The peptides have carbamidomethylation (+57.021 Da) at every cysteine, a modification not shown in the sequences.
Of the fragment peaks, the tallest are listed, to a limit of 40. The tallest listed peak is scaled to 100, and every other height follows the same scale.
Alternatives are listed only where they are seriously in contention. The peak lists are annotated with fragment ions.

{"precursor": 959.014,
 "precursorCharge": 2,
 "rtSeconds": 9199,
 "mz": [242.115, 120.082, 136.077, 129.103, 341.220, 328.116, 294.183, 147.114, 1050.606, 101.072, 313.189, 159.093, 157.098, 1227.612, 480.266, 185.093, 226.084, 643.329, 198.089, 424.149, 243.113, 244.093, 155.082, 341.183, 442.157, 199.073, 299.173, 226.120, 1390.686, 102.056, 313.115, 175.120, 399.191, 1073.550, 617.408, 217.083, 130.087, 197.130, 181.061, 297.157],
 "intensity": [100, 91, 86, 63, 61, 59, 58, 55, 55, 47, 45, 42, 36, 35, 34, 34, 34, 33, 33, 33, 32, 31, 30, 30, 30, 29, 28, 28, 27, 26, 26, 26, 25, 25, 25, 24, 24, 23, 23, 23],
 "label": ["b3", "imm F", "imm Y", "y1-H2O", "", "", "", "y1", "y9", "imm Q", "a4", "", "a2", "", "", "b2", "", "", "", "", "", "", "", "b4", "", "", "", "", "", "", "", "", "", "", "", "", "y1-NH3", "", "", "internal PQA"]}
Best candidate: SPGVSYYLPQAYLLFAK
Certainty: 0.90
Monoisotopic mass: 1916.0084 Da; Matched intensity: 44%; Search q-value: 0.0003; Source protein: CDP-diacylglycerol--glycerol-3-phosphate 3-phosphatidyltransferase (PEL1, A0A1D8PQL5); Location: 337-353; Protein's organism: Candida albicans; Neutral mass: 1916.013 Da

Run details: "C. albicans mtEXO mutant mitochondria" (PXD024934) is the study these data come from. Species of origin: Candida albicans. Experimental condition: material: isolated mitochondria; extract: FASP trypsin digest. Proteins were subjected to digestion with trypsin. Instrument used: LTQ Orbitrap Elite. Fragmentation used: HCD.